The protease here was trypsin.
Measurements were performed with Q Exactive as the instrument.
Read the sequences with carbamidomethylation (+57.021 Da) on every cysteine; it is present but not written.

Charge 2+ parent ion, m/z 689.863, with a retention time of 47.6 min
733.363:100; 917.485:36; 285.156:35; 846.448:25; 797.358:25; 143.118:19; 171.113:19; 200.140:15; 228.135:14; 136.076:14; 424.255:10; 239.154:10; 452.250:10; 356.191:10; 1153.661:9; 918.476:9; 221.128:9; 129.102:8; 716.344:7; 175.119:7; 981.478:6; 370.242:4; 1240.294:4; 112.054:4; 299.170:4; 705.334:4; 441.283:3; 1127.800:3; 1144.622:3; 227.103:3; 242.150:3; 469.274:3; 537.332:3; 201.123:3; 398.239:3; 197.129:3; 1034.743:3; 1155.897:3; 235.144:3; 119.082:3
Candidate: GLNIALPSGAYM[Oxidation]R
Reliability: 99%
PTMs: oxidation on M12
Chemical formula: C60H99N17O18S
Theoretical neutral mass: 1377.7075 Da
Explained intensity: 68%
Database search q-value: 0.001
Measured neutral mass: 1377.711 Da
Matched peaks: 175.119 = y1; 797.358 = y7; 981.478 = y9; 171.113 = b2; 285.156 = b3; 398.239 = b4; 469.274 = b5; 733.363 = y7-CH4SO; 846.448 = y8-CH4SO; 917.485 = y9-CH4SO; 452.250 = b5-NH3; 143.118 = a2; 370.242 = a4; 441.283 = a5; 299.170 = int(NIA); 136.076 = imm(Y)